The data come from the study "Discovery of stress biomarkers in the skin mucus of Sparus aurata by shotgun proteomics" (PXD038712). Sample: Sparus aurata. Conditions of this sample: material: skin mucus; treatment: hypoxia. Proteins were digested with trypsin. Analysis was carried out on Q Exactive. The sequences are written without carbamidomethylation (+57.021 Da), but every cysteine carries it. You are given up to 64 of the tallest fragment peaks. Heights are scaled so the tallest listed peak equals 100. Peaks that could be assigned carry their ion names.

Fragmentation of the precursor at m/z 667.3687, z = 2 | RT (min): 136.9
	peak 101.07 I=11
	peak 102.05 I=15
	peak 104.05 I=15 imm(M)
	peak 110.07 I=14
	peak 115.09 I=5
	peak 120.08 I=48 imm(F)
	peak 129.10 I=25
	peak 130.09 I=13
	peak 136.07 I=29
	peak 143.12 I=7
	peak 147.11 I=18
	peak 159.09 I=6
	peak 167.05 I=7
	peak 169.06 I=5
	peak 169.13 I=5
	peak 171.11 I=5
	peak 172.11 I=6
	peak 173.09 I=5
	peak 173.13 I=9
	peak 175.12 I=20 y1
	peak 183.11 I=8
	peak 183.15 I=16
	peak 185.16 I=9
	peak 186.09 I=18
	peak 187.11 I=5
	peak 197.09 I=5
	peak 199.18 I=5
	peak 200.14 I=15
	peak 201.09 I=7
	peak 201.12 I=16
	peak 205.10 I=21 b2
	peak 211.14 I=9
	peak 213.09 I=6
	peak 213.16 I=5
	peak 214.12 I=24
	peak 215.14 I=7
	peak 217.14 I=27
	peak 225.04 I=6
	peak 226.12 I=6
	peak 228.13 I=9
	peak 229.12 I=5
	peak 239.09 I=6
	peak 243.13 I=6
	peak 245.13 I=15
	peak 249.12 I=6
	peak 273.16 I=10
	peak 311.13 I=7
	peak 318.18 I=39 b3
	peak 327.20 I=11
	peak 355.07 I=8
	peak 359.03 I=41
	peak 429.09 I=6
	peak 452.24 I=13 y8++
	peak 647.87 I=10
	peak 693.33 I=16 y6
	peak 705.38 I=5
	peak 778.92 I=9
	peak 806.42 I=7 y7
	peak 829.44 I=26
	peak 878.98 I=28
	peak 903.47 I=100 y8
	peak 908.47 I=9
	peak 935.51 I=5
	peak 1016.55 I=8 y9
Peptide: FGLLPLSMSNVR
How sure: 99%
Could also be: -
Elemental formula: C60H100N16O16S; Theoretical neutral mass: 1332.7224 Da; Explained intensity: 32%; Bond coverage: 6 of 11; Organism: Sparus aurata; Observed mass: 1332.723 Da; Order not shown by the fragments: F1-G2, S7-V11